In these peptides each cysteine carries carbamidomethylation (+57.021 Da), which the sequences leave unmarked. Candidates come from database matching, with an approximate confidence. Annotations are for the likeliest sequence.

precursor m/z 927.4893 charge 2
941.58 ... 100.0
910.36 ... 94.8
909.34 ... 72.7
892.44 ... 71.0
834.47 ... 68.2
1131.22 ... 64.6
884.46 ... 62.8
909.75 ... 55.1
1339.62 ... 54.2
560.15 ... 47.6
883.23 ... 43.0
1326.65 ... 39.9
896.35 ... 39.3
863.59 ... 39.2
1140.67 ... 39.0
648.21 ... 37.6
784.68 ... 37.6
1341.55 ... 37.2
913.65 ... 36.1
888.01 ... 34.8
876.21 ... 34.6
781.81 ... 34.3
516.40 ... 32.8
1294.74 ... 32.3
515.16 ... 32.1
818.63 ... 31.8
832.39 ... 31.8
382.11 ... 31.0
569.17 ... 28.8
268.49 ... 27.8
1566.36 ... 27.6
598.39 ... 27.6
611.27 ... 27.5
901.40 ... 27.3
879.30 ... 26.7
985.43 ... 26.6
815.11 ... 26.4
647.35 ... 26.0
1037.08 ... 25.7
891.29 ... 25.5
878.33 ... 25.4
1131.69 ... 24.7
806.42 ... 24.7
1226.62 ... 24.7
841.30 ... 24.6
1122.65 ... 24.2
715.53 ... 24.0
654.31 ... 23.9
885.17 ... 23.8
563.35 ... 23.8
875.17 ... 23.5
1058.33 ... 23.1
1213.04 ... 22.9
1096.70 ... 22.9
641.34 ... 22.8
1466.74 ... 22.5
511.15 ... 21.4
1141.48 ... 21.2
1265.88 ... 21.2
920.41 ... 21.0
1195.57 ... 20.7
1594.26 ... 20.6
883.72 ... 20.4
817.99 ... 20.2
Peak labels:
  515.16 b5
  560.15 y5
  569.17 b6-NH3
  641.34 y6-H2O
  884.46 y8
  913.65 b9
  941.58 y9
  1122.65 y11-H2O
  1140.67 y11
  1141.48 y11 isotope
  1195.57 b12
  1294.74 b13
  1339.62 y13
  1466.74 b15
Interpretation: LTQTAAQAQGPQVTAVNR
Match probability: 0.90
Lower-ranked matches: none in contention
PTMs: none; Formula: C77H132N26O27; Theoretical neutral mass: 1852.9755 Da; Intensity explained: 25%; Bond coverage: 7 of 17; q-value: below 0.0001; Organism: Prymnesium parvum; Measured neutral mass: 1852.964 Da; Residues the ladder does not order: L1-A5, A6-Q7, A8-Q9, P11-Q12, T14-A15, V16-R18

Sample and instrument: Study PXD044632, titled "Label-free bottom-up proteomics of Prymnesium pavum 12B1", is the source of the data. Species: Prymnesium parvum. Conditions of this sample: strain: 12B1; material: lyophilized cell pellet; extract: tryptic peptides (urea/SDS lysate). Protein cleavage by trypsin. Run on Orbitrap Fusion, fragmented with CID. Low-resolution MS/MS; allow 0.5 m/z on fragment masses.